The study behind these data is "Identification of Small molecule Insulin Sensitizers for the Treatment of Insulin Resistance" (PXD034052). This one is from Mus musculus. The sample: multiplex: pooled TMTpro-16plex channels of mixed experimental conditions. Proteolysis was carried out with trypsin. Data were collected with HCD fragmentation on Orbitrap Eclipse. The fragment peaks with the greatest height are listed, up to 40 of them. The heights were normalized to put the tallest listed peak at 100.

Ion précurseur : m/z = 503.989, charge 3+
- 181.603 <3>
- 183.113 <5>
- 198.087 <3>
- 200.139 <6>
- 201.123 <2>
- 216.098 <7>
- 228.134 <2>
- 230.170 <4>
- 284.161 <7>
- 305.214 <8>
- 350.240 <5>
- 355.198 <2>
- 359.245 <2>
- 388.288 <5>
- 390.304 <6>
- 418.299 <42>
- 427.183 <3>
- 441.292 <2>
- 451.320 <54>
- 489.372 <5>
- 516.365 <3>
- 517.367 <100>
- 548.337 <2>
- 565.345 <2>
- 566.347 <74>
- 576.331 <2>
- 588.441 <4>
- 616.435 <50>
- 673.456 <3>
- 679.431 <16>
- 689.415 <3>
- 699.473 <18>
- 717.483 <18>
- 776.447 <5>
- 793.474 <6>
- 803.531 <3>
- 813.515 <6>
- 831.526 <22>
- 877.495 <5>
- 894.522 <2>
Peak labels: 451.320 = y1+ +K[TMTpro]; 566.347 = y2+ +D; 679.431 = y3+ +L; 793.474 = y4+ +N; 894.522 = y5+ +T; 418.299 = b1+ +[TMTpro]-L; 517.367 = b2+ +V; 616.435 = b3+ +V; 717.483 = b4+ +T; 831.526 = b5+ +N; 548.337 = y2-H2O+; 776.447 = y4-NH3+; 877.495 = y5-NH3+; 699.473 = b4-H2O+; 813.515 = b5-H2O+; 390.304 = a1+; 489.372 = a2+; 588.441 = a3+; 803.531 = a5+; 183.113 = int VT-H2O; 198.087 = int TN-H2O; 200.139 = int NL-CO; 201.123 = int VT; 216.098 = int TN; 228.134 = int NL; 305.214 = intact tag
Candidate sequences: {"[TMTpro]-LVVTNLDK[TMTpro]": "99%"}
Calculated monoisotopic mass: 1508.9423 Da; Share of listed intensity explained: 91%; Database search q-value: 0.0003; Taxon: Mus musculus; Precursor neutral mass: 1508.945 Da